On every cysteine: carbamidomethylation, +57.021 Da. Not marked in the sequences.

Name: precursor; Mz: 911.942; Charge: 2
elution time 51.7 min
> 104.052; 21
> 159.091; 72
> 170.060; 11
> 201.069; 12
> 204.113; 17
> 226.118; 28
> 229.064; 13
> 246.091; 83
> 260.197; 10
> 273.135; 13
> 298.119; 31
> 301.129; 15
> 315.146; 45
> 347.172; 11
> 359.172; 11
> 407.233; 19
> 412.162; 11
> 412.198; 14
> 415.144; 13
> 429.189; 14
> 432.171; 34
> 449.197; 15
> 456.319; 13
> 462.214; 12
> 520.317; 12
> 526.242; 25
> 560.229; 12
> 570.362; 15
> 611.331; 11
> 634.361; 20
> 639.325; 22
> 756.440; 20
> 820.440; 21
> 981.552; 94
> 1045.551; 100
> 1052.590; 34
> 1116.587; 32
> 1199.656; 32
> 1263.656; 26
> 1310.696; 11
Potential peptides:
  MNWQFAPQWNLM[Oxidation]LK [firm]
Modifications: oxidation on M12
Calculated mass: 1821.8695 Da
Share of listed intensity explained: 87%
Bonds covered: 10 of 13
Measured neutral mass: 1821.869 Da
Order not shown by the fragments: M1-N2, P7-Q8, L13-K14
What each peak is:
imm M 104.052
imm W 159.091
int. PQ 226.118
b2-NH3 229.064
b2 246.091
y2 260.197
int. NW-CO 273.135
int. NW 301.129
int. WQ 315.146
int. QFA 347.172
y3 407.233
int. PQW 412.198
b3-NH3 415.144
int. NWQ 429.189
b3 432.171
y4-CH4SO 456.319
int. WQF 462.214
y4 520.317
int. PQWN 526.242
b4 560.229
y5-CH4SO 570.362
y5 634.361
int. PQWNL 639.325
y6-CH4SO 756.440
y6 820.440
y8-CH4SO 981.552
y8 1045.551
y9-CH4SO 1052.590
y9 1116.587
y10-CH4SO 1199.656
y10 1263.656

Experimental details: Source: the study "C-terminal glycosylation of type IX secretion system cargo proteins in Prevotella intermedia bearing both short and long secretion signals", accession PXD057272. This one is from Prevotella intermedia ATCC 25611 = DSM 20706. Sample conditions: strain: ATCC 25611; medium: brain-heart infusion and tryptic soy broth with hemin, vitamin K and cysteine; time: 24 h growth. Protein digestion was performed with trypsin. Instrument | Orbitrap Fusion Lumos.